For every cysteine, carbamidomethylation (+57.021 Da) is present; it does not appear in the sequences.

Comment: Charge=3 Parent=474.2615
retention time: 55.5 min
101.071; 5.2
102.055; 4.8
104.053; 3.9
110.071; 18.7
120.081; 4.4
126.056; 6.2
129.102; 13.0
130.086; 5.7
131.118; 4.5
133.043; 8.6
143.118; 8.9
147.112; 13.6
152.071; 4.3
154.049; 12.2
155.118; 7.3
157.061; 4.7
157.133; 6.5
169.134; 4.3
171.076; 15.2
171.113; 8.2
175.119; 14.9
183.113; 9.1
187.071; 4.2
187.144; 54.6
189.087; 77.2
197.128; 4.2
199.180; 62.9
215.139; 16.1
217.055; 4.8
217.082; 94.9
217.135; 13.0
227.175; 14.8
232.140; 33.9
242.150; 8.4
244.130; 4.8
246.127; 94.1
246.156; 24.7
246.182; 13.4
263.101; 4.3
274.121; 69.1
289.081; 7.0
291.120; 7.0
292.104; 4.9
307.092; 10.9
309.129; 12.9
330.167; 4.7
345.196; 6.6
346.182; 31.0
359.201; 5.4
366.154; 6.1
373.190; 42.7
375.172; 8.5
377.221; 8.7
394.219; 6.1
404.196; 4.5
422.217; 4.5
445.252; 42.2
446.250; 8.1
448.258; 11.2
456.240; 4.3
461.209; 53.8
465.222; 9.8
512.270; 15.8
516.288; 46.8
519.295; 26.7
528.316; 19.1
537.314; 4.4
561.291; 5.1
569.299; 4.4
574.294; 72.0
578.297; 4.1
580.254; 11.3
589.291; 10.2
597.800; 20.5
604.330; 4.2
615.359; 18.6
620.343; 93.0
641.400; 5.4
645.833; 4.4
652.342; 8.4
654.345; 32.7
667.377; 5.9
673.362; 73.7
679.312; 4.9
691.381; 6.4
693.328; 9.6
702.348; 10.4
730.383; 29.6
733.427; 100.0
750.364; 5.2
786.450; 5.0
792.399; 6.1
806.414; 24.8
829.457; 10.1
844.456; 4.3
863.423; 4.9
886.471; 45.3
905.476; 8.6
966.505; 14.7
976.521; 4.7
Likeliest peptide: ILGNHGVDVAVNGR (99%)
Chemical formula: C60H101N21O19
Calculated mass: 1419.7583 Da
Precursor mass error: +3.1 ppm
Backbone bonds with an ion: 13 of 13
Precursor neutral mass: 1419.763 Da
Annotated peaks: 110.071 is imm H | 175.119 is y1 | 199.180 is a2 | 227.175 is b2 | 232.140 is y2 | 309.129 is internal GNH | 346.182 is y3 | 366.154 is internal GNHG | 422.217 is internal LGNH | 445.252 is y4 | 512.270 is y10(2+) | 516.288 is y5 | 569.299 is y11(2+) | 589.291 is y12-NH3(2+) | 597.800 is y12(2+) | 615.359 is y6 | 645.833 is y13-NH3(2+) | 654.345 is y13(2+) | 691.381 is b7 | 730.383 is y7 | 806.414 is b8 | 829.457 is y8 | 886.471 is y9 | 905.476 is b9 | 976.521 is b10
Likely interfering peptide: SEITAAMVK, 2+, precursor 475.25. Ions: 147.112 is y1 | 217.082 is b2 | 246.182 is y2 | 330.167 is b3 | 377.221 is y3 | 448.258 is y4 | 519.295 is y5 | 620.343 is y6 | 733.427 is y7

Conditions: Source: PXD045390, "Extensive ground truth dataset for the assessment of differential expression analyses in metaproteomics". For digestion, trypsin was used. The fragmentation method was HCD, and the measurements were made on Orbitrap Exploris 480.